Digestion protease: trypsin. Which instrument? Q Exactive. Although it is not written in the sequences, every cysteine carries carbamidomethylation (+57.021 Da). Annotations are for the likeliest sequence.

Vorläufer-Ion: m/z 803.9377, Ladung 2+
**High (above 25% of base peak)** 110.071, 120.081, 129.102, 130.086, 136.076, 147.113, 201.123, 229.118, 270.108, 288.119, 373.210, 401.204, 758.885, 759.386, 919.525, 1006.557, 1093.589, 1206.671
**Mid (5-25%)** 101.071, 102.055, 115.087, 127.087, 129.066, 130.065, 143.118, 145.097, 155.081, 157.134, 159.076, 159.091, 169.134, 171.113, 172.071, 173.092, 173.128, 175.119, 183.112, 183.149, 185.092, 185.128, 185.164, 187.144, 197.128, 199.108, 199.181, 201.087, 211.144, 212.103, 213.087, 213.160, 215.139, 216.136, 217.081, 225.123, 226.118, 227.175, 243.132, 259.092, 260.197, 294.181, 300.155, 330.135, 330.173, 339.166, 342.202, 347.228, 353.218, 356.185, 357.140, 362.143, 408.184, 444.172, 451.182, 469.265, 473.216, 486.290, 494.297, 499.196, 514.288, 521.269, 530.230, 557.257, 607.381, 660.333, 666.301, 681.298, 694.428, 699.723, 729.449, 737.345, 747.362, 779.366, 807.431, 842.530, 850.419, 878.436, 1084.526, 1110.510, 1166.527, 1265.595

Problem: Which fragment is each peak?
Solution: y1 = 147.113; y2 = 260.197; y3 = 347.228; y4 = 494.297; y5 = 607.381; y8 = 919.525; y9 = 1006.557; y10 = 1093.589; y11 = 1206.671; b2 = 173.092; b3 = 288.119; b4 = 401.204; b5 = 514.288; y1-H2O = 129.102; y1-NH3 = 130.086; b2-H2O = 155.081; b3-H2O = 270.108; a2 = 145.097; a4 = 373.210; a5 = 486.290; int(DLL) = 342.202; int(PQSLFS) = 660.333; Q immonium = 101.071; F immonium = 120.081

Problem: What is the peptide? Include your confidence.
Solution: ATDLLSSPQSLFSLK
Estimated confidence: firm

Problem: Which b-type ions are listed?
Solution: b2, b3, b4 and b5.

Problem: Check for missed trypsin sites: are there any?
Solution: No missed cleavages.

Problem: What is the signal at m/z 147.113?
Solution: The peak at m/z 147.113 comes from y1, that is, the last residue (K), charge 1+.

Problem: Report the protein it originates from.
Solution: dolichyl-diphosphooligosaccharide--protein glycotransferase (LOC104239233, A0A1U7Y026, Nicotiana sylvestris), residues 8 to 22 (other genes whose proteins hold it: 1).